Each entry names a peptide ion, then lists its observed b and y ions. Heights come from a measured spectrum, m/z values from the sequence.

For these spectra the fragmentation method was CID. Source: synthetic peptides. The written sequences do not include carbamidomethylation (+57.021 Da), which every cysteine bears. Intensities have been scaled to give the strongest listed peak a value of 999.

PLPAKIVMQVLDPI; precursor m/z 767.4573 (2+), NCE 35
229.155  210 y2
344.182  170 y3
379.234  20 b4
457.266  30 y4
489.794  10 b9^2
507.329  20 b5
539.328  60 b10^2
556.334  60 y5
595.870  40 b11^2
620.413  60 b6
653.384  390 b12^2
662.389  589 y12^2
684.393  100 y6
701.910  110 b13^2
718.931  20 y13^2
719.481  200 b7
815.433  110 y7
850.522  120 b8
914.502  30 y8
978.581  140 b9
1027.586  10 y9
1077.649  160 b10
1190.733  370 b11
1305.760  999 b12
1323.771  110 y12

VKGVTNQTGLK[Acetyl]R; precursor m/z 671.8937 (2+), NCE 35
228.171  70 b2
285.192  60 b3
300.179  20 b6^2
345.224  70 y2
384.261  50 b4
458.309  30 y3
480.267  20 y8^2
485.308  40 b5
499.785  20 b10^2
515.330  240 y4
558.312  20 y10^2
599.351  70 b6
616.378  300 y5
622.359  559 y11^2
727.410  90 b7
744.436  180 y6
828.457  50 b8
858.479  290 y7
885.479  10 b9
959.527  749 y8
998.563  30 b10
1058.595  100 y9
1115.617  999 y10
1168.668  80 b11

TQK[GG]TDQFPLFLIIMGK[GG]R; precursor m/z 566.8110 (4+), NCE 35
230.114  60 b2
287.153  20 b4^2
303.163  80 y4^2
344.667  50 b5^2
359.705  200 y5^2
402.246  20 y9^3
408.696  80 b6^2
416.247  70 y6^2
417.257  70 y2
434.597  400 y10^3
472.251  60 b3
474.278  599 y3
482.230  420 b7^2
483.620  70 y11^3
526.306  70 y12^3
530.757  40 b8^2
546.323  70 y8^2
573.299  20 b4
587.299  50 b9^2
602.865  50 y9^2
605.319  400 y4
651.392  999 y10^2
660.833  60 b10^2
679.043  450 y15^3
688.326  50 b5
697.375  70 b16^3
717.375  400 b11^2
718.403  270 y5
721.730  50 y16^3
724.926  220 y11^2
773.917  490 b12^2
788.955  80 y12^2
816.385  100 b6
830.459  220 b13^2
831.487  100 y6
846.469  20 y13^2
963.453  120 b7

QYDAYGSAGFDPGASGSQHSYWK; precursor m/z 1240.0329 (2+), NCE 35
583.287  20 y4
641.257  20 b5
698.278  40 b6
720.346  20 y5
856.347  20 b8
919.908  10 y18^2
935.437  20 y7
992.458  20 y8
1036.958  100 y20^2
1060.437  20 b10
1079.490  50 y9
1094.472  20 y21^2
1150.528  20 y10
1166.980  30 b22^2
1175.464  220 b11
1176.004  160 y22^2
1207.549  50 y11
1304.602  999 y12
1419.629  50 y13
1566.697  20 y14
1623.719  60 y15
1694.756  20 y16
1781.788  10 y17
1838.809  20 y18

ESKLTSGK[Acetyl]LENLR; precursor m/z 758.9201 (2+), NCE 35
288.203  50 y2
345.177  50 b3
402.246  140 y3
407.743  20 y6^2
437.237  10 b8^2
458.261  180 b4
479.769  40 y8^2
530.293  40 y9^2
531.289  180 y4
559.309  80 b5
586.835  30 y10^2
615.322  40 b11^2
644.373  210 y5
646.341  90 b6
650.883  250 y11^2
694.399  430 y12^2
703.362  20 b7
814.478  90 y6
871.500  370 y7
873.468  50 b8
958.532  649 y8
986.552  90 b9
1059.579  999 y9
1115.594  60 b10
1172.663  410 y10
1229.637  40 b11
1300.758  10 y11
1342.721  40 b12
1387.790  20 y12

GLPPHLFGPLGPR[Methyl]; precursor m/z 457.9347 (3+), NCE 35
171.113  103 b2
189.135  29 y1
277.176  29 y5^2
305.687  29 y6^2
343.209  29 y3
435.763  29 y8^2
515.298  15 b10^2
553.346  59 y5
601.346  999 y11^2

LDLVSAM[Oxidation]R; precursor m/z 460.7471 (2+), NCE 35
175.119  20 y1
229.118  180 b2
322.154  40 y2
342.202  300 b3
346.692  160 y6^2
393.191  130 y3
441.271  400 b4
480.223  999 y4
528.303  50 b5
579.292  440 y5
599.340  20 b6
692.376  430 y6
746.375  20 b7
807.403  50 y7

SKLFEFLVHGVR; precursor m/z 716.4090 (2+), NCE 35
216.134  60 b2
274.187  20 y2
329.218  150 b3
331.209  310 y3
340.714  20 y6^2
376.703  10 b6^2
414.248  30 y7^2
433.245  20 b7^2
468.268  689 y4
476.287  130 b4
478.769  30 y8^2
482.779  30 b8^2
551.308  50 b9^2
552.303  160 y9^2
567.336  569 y5
579.819  50 b10^2
605.329  260 b5
608.846  839 y10^2
629.353  90 b11^2
672.893  180 y11^2
680.420  470 y6
752.398  110 b6
827.489  749 y7
865.482  250 b7
956.531  699 y8
964.550  529 b8
1101.609  440 b9
1103.600  999 y9
1158.631  60 b10
1216.684  430 y10
1257.699  210 b11

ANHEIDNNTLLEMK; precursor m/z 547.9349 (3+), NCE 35
226.598  36 b4^2
260.644  71 y4^2
278.153  321 y2
317.186  107 y5^2
340.654  71 b6^2
367.709  71 y6^2
397.675  36 b7^2
407.196  143 y3
424.731  107 y7^2
454.696  321 b8^2
481.752  178 y8^2
505.220  820 b9^2
520.280  999 y4
539.266  571 y9^2
561.762  178 b10^2
565.273  71 b5
618.304  143 b11^2
633.364  856 y5
660.329  36 y11^2
680.300  178 b6
682.826  214 b12^2
728.859  71 y12^2
734.412  392 y6
748.346  107 b13^2
794.343  107 b7
848.455  71 y7
908.386  71 b8
1009.433  71 b9

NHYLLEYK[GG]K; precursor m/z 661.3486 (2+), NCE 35
252.109  440 b2
385.695  10 b6^2
389.251  170 y2
397.724  220 y5^2
415.172  509 b3
467.227  30 b7^2
528.257  330 b4
535.798  60 y7^2
552.314  519 y3
588.296  70 b8^2
604.327  709 y8^2
641.341  300 b5
681.357  440 y4
770.383  330 b6
794.441  619 y5
907.525  859 y6
933.446  100 b7
1070.588  999 y7
1175.584  180 b8
1207.647  10 y8

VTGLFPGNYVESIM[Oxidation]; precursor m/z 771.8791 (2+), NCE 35
258.145  10 b3
279.137  20 y2
366.169  50 y3
371.229  30 b4
495.212  80 y4
518.297  440 b5
594.280  120 y5
672.372  80 b7
757.344  160 y6
786.414  60 b8
928.408  10 y8
949.478  80 b9
1025.461  999 y9
1048.546  70 b10
1172.529  180 y10
1177.589  160 b11
1264.621  30 b12
1285.613  10 y11
1377.705  310 b13

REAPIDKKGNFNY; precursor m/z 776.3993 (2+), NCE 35
286.151  30 b2
296.124  20 y2
357.188  50 b3
469.775  20 b8^2
498.285  20 b9^2
555.307  60 b10^2
567.325  130 b5
598.309  20 y10^2
614.257  20 y5
628.841  240 b11^2
682.352  999 b6
685.862  260 b12^2
742.352  180 y6
810.447  190 b7
870.447  529 y7
938.542  280 b8
985.474  60 y8
995.563  40 b9
1109.606  40 b10
1195.611  50 y10
1256.675  10 b11
1266.648  30 y11

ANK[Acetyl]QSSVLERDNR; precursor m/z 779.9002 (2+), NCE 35
289.162  330 y2
356.193  50 b3
404.189  40 y3
484.251  10 b4
494.762  20 y8^2
500.259  10 b9^2
538.278  20 y9^2
560.290  60 y4
602.307  10 y10^2
658.315  50 b6
687.360  80 y11^2
689.333  20 y5
744.382  20 y12^2
757.384  20 b7
901.485  20 y7
999.511  10 b9
1075.549  10 y9
1155.612  30 b10
1270.639  999 b11
1384.682  50 b12

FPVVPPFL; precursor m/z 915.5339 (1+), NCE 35
279.170  20 y2
344.197  20 b3
376.223  60 y3
443.265  20 b4
473.276  999 y4
540.318  30 b5
572.344  130 y5
637.371  20 b6
671.413  140 y6
768.465  30 y7
784.439  500 b7